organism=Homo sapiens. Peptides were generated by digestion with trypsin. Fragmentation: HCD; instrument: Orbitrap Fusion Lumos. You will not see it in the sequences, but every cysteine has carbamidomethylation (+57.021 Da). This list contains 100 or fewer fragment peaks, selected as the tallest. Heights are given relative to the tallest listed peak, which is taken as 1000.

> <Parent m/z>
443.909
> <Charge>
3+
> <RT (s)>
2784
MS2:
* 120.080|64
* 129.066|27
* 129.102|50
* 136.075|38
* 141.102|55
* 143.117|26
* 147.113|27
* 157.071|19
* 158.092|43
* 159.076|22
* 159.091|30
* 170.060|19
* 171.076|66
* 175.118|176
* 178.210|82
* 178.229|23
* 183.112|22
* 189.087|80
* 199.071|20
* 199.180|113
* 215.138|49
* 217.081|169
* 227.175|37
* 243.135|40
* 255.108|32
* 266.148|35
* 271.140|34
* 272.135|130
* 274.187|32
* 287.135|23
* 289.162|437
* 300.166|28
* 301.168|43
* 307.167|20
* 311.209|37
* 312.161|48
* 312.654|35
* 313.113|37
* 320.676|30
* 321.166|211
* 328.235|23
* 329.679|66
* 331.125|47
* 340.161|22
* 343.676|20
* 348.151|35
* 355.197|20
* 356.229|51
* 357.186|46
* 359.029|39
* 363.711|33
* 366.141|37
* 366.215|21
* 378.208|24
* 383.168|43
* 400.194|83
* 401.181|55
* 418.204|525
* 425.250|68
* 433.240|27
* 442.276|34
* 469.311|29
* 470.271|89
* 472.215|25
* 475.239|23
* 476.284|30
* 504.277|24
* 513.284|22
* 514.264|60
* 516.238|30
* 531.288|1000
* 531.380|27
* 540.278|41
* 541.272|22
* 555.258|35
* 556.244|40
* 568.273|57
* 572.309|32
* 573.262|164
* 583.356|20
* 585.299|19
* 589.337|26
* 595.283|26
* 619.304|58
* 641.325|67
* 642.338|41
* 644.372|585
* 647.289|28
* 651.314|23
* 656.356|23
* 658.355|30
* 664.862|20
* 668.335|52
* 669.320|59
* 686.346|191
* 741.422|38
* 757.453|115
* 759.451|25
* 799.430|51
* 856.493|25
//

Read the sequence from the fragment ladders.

Precursor neutral mass is 1328.705 Da (m/z 443.909, charge state 3+).

y ladder, starting at 19.018 for water plus a proton, read from the C-terminus:
y1 175.118: +156.100 = R
y2 289.162: +114.044 = N
y3 418.204: +129.042 = E
y4 531.288: +113.084 = L/I
y5 644.372: +113.084 = L/I
y6 757.453: +113.081 = L/I
Last y ion to whole peptide (MH+): 572.26 = an unassigned stretch

b ladder, starting at 1.007 for a proton, read from the N-terminus:
b2 217.081: +216.074 = tentatively D + T, or E + S, order unknown
b3 331.125: +114.044 = N
b 573.262: +242.137 = tentatively E + L/I, or K + N, order unknown
b 686.346: +113.084 = L/I
b 799.430: +113.084 = L/I

Combined: (216.074 Da)N(242.137 Da)LLLENR. These steps give only the mass of each gap. Mass does not tell L from I, so L stands for either.

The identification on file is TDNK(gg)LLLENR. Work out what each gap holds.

216.074: TD, 216.075 by calculation
242.137: K(gg), 242.138 by calculation
Total: 1328.705 Da calculated, 1328.705 Da from the precursor.

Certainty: 0.99
Peak annotations:
531.288	y4
644.372	y5
418.204	y3
289.162	y2
686.346	b5
175.118	y1
217.081	b2
573.262	b4
272.135	y2-NH3
757.453	y6
199.180	LL-CO internal
470.271	NK(gg)L internal
400.194	y3-H2O
189.087	a2
514.264	y4-NH3
669.320	b5-NH3
401.181	y3-NH3
668.335	b5-H2O
356.229	K(gg)L internal
799.430	b6
215.138	LE-CO internal
331.125	b3
357.186	NK(gg) internal
158.092	y1-NH3
243.135	LE internal
313.113	b3-H2O
227.175	LL internal
266.148	y4^2
658.355	a5
469.311	K(gg)LL internal
472.215	DNK(gg) internal
287.135	b4^2
328.235	K(gg)L-CO internal
343.676	b5^2
199.071	b2-H2O
583.356	NK(gg)LL internal
585.299	DNK(gg)L internal